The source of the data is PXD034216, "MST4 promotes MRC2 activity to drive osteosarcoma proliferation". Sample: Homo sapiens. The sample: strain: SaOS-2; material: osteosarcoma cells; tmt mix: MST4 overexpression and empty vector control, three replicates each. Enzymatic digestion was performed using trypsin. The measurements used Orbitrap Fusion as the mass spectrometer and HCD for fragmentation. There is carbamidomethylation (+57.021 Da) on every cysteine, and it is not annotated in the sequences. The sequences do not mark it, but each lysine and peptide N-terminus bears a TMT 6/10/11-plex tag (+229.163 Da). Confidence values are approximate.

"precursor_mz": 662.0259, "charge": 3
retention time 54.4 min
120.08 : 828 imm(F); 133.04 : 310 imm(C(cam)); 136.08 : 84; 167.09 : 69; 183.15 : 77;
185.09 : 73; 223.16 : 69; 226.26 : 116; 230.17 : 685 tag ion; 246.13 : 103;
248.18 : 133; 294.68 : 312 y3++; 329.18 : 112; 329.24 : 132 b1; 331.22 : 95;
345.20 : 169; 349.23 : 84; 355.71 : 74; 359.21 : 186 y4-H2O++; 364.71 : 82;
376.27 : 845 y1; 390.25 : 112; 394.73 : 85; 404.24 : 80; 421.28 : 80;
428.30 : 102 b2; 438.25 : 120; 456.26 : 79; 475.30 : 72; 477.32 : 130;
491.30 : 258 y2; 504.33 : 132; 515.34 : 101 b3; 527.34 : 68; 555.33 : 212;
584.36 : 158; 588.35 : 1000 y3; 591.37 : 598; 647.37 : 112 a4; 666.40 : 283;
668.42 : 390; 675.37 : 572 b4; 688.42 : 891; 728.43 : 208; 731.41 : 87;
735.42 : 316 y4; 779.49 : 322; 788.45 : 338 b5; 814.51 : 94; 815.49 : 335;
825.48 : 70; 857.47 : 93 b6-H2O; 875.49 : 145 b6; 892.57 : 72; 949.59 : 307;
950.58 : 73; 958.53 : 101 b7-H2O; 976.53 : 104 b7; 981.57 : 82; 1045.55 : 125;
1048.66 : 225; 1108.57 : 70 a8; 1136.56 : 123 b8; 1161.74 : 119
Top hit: VVSCLSTCIFPDK 99%
PTMs: only the fixed ones | Elemental formula: C82[13C]8H148N18[15N]2O25S2 | Precursor error: -0.8 ppm | Share of listed intensity explained: 49% | Cleavages seen: 12 of 12 | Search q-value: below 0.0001 | Source protein: GDP-L-fucose synthase (GFUS, Q13630) | Organism: Homo sapiens | Observed mass: 1983.056 Da | Residues whose order the peaks leave open: none